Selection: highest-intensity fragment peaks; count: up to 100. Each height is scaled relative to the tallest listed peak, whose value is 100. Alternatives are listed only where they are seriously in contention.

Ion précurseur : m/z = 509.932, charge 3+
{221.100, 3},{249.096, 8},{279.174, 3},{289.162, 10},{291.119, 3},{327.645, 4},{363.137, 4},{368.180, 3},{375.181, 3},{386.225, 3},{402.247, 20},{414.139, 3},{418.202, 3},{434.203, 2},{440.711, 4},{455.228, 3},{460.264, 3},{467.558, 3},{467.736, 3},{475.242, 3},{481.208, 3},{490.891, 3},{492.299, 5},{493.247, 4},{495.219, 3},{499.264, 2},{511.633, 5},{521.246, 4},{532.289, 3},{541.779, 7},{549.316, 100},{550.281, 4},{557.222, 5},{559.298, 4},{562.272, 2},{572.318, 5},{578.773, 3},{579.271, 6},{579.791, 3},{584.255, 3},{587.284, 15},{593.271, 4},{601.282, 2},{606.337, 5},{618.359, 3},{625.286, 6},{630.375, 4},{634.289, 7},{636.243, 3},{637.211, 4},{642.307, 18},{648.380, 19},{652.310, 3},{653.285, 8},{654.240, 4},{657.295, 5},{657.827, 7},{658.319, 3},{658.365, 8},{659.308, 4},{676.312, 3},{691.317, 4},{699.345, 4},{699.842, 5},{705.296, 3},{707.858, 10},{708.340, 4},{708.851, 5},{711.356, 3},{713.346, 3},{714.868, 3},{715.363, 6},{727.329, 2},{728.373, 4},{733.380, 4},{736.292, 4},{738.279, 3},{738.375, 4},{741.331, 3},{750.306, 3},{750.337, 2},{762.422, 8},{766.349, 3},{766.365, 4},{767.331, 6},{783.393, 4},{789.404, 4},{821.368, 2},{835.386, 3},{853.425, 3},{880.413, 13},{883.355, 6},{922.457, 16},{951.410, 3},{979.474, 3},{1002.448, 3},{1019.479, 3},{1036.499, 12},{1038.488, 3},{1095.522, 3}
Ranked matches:
* ILQHNC[Carbamidomethyl]NVFINR (firm, 99%)
PTMs: carbamidomethylation on C6; Formula: C66H106N22O18S; Monoisotopic mass: 1526.7776 Da; Bond coverage: 9 of 11; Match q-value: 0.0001; Measured neutral mass: 1526.774 Da; Residues the ladder does not order: L2-Q3, N11-R12
Fragment annotation:
  289.162 y2
  375.181 b6-NH3^2+
  402.247 y3
  440.711 b7^2+
  492.299 b4
  532.289 y4-NH3
  549.316 y4
  578.773 y9-NH3^2+
  587.284 y9^2+
  606.337 b5
  648.380 y5
  699.345 y11-NH3^2+
  699.842 y11-NH3^2+ M+1
  707.858 y11^2+
  738.375 a6
  762.422 y6
  766.365 b6
  880.413 b7
  922.457 y7
  979.474 b8
  1019.479 y8-NH3
  1036.499 y8

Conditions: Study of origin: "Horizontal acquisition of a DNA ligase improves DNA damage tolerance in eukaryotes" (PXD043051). The analysed material came from Adineta vaga. Recorded for this sample: material: whole animal soluble protein extract. Enzyme: trypsin. The peptides were measured on timsTOF Pro.